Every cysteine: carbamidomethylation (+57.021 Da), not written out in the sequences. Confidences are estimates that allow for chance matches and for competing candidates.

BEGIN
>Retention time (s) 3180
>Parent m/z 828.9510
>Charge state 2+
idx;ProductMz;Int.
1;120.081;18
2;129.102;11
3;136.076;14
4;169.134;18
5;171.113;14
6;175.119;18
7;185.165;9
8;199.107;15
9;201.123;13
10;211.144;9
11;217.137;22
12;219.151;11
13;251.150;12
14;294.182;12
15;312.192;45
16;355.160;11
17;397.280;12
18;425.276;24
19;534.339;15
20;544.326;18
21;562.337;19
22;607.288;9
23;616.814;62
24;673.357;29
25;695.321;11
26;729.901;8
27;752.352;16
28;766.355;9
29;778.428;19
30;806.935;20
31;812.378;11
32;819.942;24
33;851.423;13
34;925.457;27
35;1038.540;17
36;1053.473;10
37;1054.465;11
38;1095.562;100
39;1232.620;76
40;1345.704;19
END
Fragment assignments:
- y1 +R, 175.119
- y8, 925.457
- y9 +L, 1038.540
- y10 +G, 1095.562
- y11 +H, 1232.620
- y11^2, 616.814
- y12 +L, 1345.704
- y12^2, 673.357
- y13^2 +I, 729.901
- y14^2 +P, 778.428
- b2 +TP, 199.107
- b3 +I, 312.192
- b4 +L, 425.276
- b5 +H, 562.337
- b3-18, 294.182
- b5-18, 544.326
- a2, 171.113
- a4, 397.280
- a5, 534.339
- parent-18^2, 819.942
- int(SL), 201.123
- int(PI), 211.144
- int(LH), 251.150
- imm F, 120.081
Rank 1: TPILHGLCSLGFSVR - 99%
Modifications: only the fixed ones | Elemental formula: C74H121N21O20S | Theoretical neutral mass: 1655.8817 Da | Error: +3.4 ppm | Backbone bonds with an ion: 8 of 14 | Protein match: Peroxisomal multifunctional enzyme type 2 (PSYICH_LOCUS8535, A0A9P0GF57) | Residues: 512-526 | Order not fixed by the main ion series: C8-V14

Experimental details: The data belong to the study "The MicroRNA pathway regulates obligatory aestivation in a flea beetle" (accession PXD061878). The specimen is from Psylliodes chrysocephalus. The sample was digested using trypsin. Acquisition details: instrument Q Exactive, fragmentation HCD.